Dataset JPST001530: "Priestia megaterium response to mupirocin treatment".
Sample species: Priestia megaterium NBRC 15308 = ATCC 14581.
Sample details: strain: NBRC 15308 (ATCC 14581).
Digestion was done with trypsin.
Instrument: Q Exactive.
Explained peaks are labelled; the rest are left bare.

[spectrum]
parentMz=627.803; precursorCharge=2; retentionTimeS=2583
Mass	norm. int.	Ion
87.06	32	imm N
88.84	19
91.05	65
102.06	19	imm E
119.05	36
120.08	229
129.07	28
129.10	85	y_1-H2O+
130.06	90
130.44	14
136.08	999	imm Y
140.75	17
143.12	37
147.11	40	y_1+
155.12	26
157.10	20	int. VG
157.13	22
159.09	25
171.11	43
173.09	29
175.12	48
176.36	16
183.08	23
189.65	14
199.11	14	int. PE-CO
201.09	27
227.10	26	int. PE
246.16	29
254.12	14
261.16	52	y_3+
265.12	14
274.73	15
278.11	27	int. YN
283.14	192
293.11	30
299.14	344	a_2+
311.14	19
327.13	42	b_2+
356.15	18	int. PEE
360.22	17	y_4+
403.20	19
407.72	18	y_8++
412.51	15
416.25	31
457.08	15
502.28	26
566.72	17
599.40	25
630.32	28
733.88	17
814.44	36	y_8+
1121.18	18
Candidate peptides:
- YYNPEEVVGGK | secure, 98%
Modified residues: none | Chemical formula: C57H83N13O19 | Calculated monoisotopic mass: 1253.5928 Da | Bond coverage: 5 of 10 | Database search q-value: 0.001 | Protein match: Xylose isomerase (xylA, A0A0B6AU76) | Position in protein: 33-43 | Order not shown by the fragments: P4-V7